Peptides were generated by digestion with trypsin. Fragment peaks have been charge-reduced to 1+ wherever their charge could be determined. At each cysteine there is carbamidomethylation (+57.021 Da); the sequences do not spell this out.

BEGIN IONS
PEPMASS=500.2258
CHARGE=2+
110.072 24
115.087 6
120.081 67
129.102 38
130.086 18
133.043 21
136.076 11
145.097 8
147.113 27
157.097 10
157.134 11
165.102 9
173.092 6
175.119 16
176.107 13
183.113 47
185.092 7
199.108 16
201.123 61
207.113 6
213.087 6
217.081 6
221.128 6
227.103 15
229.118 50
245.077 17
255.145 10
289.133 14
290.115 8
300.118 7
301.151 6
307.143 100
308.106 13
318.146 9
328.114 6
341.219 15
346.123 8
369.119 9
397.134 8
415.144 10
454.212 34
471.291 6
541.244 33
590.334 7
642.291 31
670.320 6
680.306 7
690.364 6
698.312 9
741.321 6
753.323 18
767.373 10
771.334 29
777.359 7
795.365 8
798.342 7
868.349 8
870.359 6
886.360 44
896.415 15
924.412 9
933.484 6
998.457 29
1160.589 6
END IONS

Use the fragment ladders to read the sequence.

The precursor m/z of 500.2258 at charge 2+ translates to a neutral mass of 998.437 Da.

y series from the C-terminal end, starting value H2O + H+ (19.018):
y1 147.113: +128.095 = K
y2 307.143: +160.030 = C(+57.02)
y3 454.212: +147.069 = F
y4 541.244: +87.032 = S
y5 642.291: +101.047 = T
y6 771.334: +129.043 = E
y7 886.360: +115.026 = D
Going from the last y ion to the whole peptide (MH+): 113.08 = L/I

The assignment is LDETSFCK, and calculation gives its mass as 998.438 Da. The mass differences alone cannot distinguish L from I.

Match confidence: very strong
Peak annotations: {"imm F": 120.081, "y1-H2O": 129.102, "y1-NH3": 130.086, "imm C(cam)": 133.043, "y1": 147.113, "a2": 201.123, "DE-CO internal": 217.081, "b2": 229.118, "DE internal": 245.077, "y2-H2O": 289.133, "y2-NH3": 290.115, "y2": 307.143, "FC internal": 308.106, "DET-H2O internal": 328.114, "DET internal": 346.123, "y3": 454.212, "y4": 541.244, "y5": 642.291, "y6-H2O": 753.323, "y6": 771.334, "y7-H2O": 868.349, "y7": 886.360}